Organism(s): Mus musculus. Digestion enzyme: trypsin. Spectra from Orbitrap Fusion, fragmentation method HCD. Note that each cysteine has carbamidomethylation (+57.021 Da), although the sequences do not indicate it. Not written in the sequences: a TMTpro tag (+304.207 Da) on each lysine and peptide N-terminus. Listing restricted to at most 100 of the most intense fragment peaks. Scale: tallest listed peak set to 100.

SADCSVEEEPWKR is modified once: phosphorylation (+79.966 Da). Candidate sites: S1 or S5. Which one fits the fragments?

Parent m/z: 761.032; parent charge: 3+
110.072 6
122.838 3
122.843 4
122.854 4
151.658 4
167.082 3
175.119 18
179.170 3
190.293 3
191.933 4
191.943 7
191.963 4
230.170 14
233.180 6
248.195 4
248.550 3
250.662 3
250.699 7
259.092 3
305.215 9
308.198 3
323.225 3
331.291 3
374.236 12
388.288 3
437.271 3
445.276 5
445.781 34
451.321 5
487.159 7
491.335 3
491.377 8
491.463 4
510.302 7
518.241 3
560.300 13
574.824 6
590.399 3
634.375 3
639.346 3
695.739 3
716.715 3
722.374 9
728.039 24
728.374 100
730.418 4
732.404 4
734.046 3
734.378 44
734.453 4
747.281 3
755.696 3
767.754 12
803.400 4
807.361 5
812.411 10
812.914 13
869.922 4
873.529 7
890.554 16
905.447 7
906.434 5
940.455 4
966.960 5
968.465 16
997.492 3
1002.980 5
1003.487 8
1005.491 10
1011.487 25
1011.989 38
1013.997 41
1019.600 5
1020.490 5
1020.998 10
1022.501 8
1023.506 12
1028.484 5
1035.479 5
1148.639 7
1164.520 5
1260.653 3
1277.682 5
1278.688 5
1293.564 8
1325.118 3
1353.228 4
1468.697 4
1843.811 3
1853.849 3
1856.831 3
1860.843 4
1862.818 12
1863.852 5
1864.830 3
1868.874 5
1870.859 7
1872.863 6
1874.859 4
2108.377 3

When tested against y10++ at 812.411, y11++ at 869.922 and y12++ at 905.447, the placement at S1 holds and the placement at S5 does not. The modification is assigned to S1: S(ph)ADCSVEEEPWKR.

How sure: 99%
Annotation: y1+ = 175.119 | y4+ = 890.554 | y4++ = 445.781 | y5+ = 1019.600 | y5++ = 510.302 | y6+ = 1148.639 | y6++ = 574.824 | y7+ = 1277.682 | y7++ = 639.346 | y10++ = 812.411 | y11++ = 869.922 | y12++ = 905.447 | y2-NH3+ = 590.399 | y4-NH3+ = 873.529 | y4-NH3++ = 437.271 | y7-NH3+ = 1260.653 | y10-H2O++ = 803.400 | b2-H3PO4+ = 445.276 | b3-H3PO4+ = 560.300 | b5-H3PO4+ = 807.361 | b6-H3PO4+ = 906.434 | b7-H3PO4+ = 1035.479 | b8-H3PO4+ = 1164.520 | b9-H3PO4+ = 1293.564 | parent-H3PO4+++ = 728.374 | cleaved tag = 305.215 | y10++ isotope = 812.914 | y7+ isotope = 1278.688